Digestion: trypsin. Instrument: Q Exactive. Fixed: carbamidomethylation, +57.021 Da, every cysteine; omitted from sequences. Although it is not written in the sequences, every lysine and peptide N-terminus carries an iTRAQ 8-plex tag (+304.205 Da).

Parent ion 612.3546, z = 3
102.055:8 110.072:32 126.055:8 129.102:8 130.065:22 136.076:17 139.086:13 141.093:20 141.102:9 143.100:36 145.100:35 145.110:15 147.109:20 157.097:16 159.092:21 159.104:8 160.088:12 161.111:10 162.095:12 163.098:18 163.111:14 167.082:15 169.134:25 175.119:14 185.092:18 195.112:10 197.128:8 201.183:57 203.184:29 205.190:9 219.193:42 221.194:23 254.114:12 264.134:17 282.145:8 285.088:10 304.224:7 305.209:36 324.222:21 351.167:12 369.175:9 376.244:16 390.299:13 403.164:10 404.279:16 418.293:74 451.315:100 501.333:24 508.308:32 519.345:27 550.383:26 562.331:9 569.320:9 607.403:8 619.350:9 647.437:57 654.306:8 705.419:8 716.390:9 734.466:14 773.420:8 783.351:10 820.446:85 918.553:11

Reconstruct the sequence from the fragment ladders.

At charge 3+, a precursor m/z of 612.3546 gives a neutral mass of 1834.042 Da.

y ions in order from the C-terminus, measured from water plus a proton (19.018):
y1 451.315: +432.297 = K(+304.21)
y2 550.383: +99.068 = V
y3 647.437: +97.054 = P
y4 734.466: +87.029 = S
y6 918.553: +184.087 = a gap that fits P + S (order open)
Step from the last y ion to MH+: 916.50 = a stretch of undetermined residues

b series (read from the N-terminus; start 1.007, a proton):
b1 418.293: +417.286 = L/I with the terminal +304.21
b2 519.345: +101.052 = T
b3 705.419: +186.074 = W
b4 820.446: +115.027 = D

The complement of y 918.553 lies 97.06 from b 820.446: P

What the steps support is LTWDP{184.087}SPVK; they leave the rest open. Each L may be isoleucine.

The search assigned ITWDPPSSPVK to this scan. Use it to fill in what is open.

PS weighs 184.085, for the gap of 184.087.
Total: 1834.045 Da calculated, 1834.042 Da from the precursor.

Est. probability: 0.99
Peak labels: 451.32 (y1 +K), 550.38 (y2 +V), 647.44 (y3 +P), 324.22 (y3^2+), 734.47 (y4 +S), 918.55 (y6 +PS), 508.31 (y7^2+ +P), 418.29 (b1 +I), 519.35 (b2 +T), 705.42 (b3 +W), 820.45 (b4 +D), 501.33 (b2-H2O), 390.30 (a1), 264.13 (internal-PPS-H2O), 282.15 (internal-PPS), 369.18 (internal-PPSS), 159.09 (imm(W)), 305.21 (tag ion)